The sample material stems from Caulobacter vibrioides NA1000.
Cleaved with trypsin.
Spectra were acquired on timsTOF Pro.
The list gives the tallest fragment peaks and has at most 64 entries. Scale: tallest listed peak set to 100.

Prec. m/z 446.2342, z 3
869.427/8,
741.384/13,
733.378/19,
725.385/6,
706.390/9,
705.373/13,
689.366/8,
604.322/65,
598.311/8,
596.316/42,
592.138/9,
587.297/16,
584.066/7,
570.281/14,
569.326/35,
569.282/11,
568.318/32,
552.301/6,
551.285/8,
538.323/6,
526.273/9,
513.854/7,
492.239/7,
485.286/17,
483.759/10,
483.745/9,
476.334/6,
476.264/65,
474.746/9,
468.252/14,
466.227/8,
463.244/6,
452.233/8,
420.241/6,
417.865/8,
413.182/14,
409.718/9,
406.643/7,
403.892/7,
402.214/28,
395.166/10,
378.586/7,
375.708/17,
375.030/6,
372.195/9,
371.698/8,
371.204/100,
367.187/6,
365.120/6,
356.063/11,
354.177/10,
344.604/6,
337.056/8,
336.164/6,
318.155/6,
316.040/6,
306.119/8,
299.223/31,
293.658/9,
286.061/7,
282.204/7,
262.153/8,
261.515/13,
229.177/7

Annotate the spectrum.
ion	m/z
y4	476.264
y5	604.322
y6	741.384
y7	869.427
y8 2+	483.745
b3	371.204
b4	468.252
b5	596.316
b6	733.378
b6 2+	367.187
y3-NH3	402.214
y5-NH3	587.297
b3-NH3	354.177
a5	568.318

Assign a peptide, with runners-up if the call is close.
RVDPQHQGPFR
Estimated confidence: 99%

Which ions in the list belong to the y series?
y4, y5, y6, y7 and y8.